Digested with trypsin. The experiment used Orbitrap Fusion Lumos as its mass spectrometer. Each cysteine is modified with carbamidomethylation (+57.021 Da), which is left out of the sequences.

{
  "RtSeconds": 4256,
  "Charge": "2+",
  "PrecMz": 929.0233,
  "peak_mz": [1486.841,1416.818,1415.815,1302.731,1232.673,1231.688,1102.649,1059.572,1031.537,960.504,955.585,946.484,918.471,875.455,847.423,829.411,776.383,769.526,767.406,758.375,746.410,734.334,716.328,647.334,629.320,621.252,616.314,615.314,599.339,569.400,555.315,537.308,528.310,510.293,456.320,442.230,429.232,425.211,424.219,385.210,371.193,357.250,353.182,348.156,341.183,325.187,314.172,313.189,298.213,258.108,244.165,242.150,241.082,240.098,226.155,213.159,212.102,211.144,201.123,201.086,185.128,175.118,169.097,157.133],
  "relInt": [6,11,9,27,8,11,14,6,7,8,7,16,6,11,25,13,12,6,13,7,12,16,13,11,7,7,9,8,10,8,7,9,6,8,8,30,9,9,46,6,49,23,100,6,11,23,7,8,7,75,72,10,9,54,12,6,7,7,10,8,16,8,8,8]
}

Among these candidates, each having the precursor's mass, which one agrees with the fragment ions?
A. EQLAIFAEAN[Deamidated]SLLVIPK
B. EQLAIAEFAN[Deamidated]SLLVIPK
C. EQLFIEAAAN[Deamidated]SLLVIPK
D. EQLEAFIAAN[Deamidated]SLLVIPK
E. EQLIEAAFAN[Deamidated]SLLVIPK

The answer is B.

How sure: 0.98
Annotation: y2 at 244.165; y3 at 357.250; y4 at 456.320; y5 at 569.400; y7 at 769.526; y9 at 955.585; y10 at 1102.649; y11 at 1231.688; y12 at 1302.731; y13 at 1415.815; y14 at 1486.841; b2 at 258.108; b3 at 371.193; b4 at 442.230; b5 at 555.315; y2-H2O at 226.155; b2-H2O at 240.098; b2-NH3 at 241.082; b3-H2O at 353.182; b4-H2O at 424.219; b5-H2O at 537.308; int(LA-CO) at 157.133; int(LA) at 185.128; int(AE) at 201.086; int(SL) at 201.123; int(IP) at 211.144; int(LV) at 213.159; int(QL) at 242.150; int(LAI) at 298.213; int(QLA) at 313.189; int(IAE) at 314.172; int(AEF) at 348.156; int(AIAE) at 385.210; int(N[Deamidated]SLL) at 429.232; y13+i at 1416.818